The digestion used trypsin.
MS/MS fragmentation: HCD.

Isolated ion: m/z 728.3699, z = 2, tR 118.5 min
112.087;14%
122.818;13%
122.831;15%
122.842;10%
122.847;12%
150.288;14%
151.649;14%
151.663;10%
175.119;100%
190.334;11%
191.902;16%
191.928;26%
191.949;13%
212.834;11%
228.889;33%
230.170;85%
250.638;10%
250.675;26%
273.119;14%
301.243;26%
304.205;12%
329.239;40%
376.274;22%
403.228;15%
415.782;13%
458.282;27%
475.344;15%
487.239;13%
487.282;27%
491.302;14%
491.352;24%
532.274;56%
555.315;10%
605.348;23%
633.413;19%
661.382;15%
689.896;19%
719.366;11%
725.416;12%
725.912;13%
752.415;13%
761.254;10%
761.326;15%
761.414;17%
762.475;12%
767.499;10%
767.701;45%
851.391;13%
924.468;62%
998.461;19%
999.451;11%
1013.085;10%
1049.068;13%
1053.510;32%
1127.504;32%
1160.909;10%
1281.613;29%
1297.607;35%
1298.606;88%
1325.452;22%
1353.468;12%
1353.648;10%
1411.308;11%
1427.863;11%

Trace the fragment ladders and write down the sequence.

The neutral mass calculated from the precursor m/z 728.3699 and charge 2+ is 1454.725 Da.

The y series is read from the C-terminus and starts from water plus a proton (19.018):
y1 175.119: +156.101 = R
y3 403.228: +228.109 = possibly D + L/I, or E + V, or M + P
y4 532.274: +129.046 = E
y 851.391: +319.117 = an unread stretch
y 998.461: +147.070 = F
y 1127.504: +129.043 = E
Beyond the last y ion, up to the whole peptide (MH+): 328.23 = V with the terminal +229.16

The b ladder begins at 1.007 (a proton) and is read from the N-terminus:
b1 329.239: +328.232 = V with the terminal +229.16
b2 458.282: +129.043 = E
b3 605.348: +147.066 = F
b4 752.415: +147.067 = F
b6 924.468: +172.053 = possibly D + G
b7 1053.510: +129.042 = E
b9 1281.613: +228.103 = possibly D + L/I, or E + V, or M + P, or N + N
(MH+ - H2O) less the final b ion: 156.11 = R

Sequence with mass gaps: [TMT6plex]-VEFF(172.053 Da)E(228.103 Da)R.

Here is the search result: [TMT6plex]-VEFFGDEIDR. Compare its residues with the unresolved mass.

GD weighs 172.048, for the gap of 172.053.
ID weighs 228.111, for the gap of 228.103.
Calculated mass 1454.724 Da; observed 1454.725 Da.

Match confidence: high
Peaks accounted for:
y1: 175.119
y3: 403.228
y4: 532.274
y7: 851.391
y8: 998.461
y9: 1127.504
b1: 329.239
b2: 458.282
b3: 605.348
b4: 752.415
b6: 924.468
b7: 1053.510
b9: 1281.613
y2-NH3: 273.119
a1: 301.243
parent-H2O(2+): 719.366
imm R-NH3: 112.087
cleaved tag: 230.170